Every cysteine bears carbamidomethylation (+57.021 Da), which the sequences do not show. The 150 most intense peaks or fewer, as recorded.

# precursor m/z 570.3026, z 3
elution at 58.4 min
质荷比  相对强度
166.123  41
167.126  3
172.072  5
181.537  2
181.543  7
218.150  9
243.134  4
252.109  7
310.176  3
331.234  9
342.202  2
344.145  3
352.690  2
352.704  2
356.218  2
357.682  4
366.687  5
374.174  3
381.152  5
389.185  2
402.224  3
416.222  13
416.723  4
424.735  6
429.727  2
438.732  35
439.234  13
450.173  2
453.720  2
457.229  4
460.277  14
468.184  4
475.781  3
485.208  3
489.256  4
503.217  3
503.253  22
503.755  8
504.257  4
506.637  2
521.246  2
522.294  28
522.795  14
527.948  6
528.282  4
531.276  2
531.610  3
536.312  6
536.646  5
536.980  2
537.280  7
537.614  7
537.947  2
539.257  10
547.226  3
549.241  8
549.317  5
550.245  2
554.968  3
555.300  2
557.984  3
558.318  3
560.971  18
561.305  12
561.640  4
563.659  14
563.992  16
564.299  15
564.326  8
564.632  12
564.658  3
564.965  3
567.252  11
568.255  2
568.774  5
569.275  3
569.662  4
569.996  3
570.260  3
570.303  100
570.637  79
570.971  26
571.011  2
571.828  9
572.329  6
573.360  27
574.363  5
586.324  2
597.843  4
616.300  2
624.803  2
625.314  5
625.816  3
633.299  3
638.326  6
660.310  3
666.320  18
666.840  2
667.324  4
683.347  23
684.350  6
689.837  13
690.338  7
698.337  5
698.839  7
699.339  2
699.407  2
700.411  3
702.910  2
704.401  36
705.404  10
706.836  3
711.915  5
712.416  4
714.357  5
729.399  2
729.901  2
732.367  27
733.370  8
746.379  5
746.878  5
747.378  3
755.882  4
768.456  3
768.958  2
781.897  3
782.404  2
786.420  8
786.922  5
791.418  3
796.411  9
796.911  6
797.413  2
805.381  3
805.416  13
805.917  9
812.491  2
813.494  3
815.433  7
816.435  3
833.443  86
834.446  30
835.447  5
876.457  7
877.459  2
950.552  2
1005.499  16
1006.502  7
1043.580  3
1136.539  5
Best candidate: unknown
Measured neutral mass: 1707.886 Da

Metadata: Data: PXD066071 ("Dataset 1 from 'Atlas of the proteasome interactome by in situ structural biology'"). Origin (species): Homo sapiens. Cells crosslinked with SDA and UV, streptavidin pull-down, TEV elution, digestion; peptides fractionated by size exclusion (Superdex 30) then SCX; Orbitrap Eclipse, BoxCar acquisition, optional FAIMS. Sample details: treatment: in situ SDA crosslinking with UV; fraction: SEC fraction 8. Enzyme used for proteolysis: trypsin. Measured on Orbitrap Eclipse.